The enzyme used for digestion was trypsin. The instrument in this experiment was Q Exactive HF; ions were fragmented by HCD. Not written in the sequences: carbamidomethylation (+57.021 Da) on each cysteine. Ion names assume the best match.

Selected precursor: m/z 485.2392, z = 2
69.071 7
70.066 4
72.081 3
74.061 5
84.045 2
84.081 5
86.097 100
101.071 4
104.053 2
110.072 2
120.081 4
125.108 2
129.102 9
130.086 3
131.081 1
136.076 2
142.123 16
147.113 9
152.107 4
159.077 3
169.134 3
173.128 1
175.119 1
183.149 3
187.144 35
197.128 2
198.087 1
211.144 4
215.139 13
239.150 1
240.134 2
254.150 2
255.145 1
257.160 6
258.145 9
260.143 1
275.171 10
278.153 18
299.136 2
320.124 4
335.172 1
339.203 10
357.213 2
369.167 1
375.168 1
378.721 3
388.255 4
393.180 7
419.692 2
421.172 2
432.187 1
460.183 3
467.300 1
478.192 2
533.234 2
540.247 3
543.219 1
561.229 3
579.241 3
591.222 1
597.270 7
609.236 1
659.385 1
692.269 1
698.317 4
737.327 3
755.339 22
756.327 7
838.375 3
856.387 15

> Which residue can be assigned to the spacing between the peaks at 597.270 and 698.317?
It works out to 101.047, which fits threonine (T) (residue mass 101.048).

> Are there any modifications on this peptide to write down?
None to report.

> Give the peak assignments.
y1+ at 147.113, y2+ at 278.153, y3+ at 393.180, y4+ at 540.247, y5+ at 597.270, y5++ at 299.136, y6+ at 698.317, y7+ at 755.339, y8+ at 856.387, b2+ at 215.139, y1-H2O+ at 129.102, y1-NH3+ at 130.086, y2-H2O+ at 260.143, y3-H2O+ at 375.168, y7-H2O+ at 737.327, y7-H2O++ at 369.167, y8-H2O+ at 838.375, y8-H2O++ at 419.692, b2-H2O+ at 197.128, b3-H2O+ at 254.150, a2+ at 187.144, int. TG-CO at 131.081, int. TG at 159.077, int. GFD at 320.124, int. TGFD at 421.172, imm(T) at 74.061, imm(K-NH3) at 84.081, imm(L/I) at 86.097, imm(M) at 104.053, imm(F) at 120.081

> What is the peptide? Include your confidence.
ITGTGFDMK, very strong

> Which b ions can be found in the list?
b2.

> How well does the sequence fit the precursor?
The calculated m/z is 485.2391, so the error is +0.1 ppm.

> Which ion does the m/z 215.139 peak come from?
The peak at m/z 215.139 is assigned to b2+, which represents the first 2 residues (IT), charge 1+.